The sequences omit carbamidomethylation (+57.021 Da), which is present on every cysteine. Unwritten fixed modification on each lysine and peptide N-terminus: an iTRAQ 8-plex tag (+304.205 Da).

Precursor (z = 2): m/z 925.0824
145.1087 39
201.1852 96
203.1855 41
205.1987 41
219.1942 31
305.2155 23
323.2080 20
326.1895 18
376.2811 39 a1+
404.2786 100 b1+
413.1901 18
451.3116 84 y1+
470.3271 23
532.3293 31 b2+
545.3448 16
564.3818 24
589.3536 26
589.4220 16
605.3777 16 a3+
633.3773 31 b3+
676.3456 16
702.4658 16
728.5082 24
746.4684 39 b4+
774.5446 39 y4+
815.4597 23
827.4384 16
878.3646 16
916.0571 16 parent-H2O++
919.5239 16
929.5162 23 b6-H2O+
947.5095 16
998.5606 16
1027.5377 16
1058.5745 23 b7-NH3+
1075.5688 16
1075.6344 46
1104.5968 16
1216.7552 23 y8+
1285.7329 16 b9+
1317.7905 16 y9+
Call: VQTLSNQPLLK, probability 0.99
PTMs: only the fixed ones; Precursor error: +11.3 ppm; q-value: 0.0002; Protein: Cell cycle and apoptosis regulator 2 (Ccar2, F1LM55); Order taken from the database: S5-Q7, P8-L9

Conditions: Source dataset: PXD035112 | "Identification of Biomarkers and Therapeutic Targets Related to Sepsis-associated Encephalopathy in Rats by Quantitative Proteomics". Biological source: Rattus norvegicus. Enzymatic digestion was performed using trypsin. Instrument = TripleTOF 5600.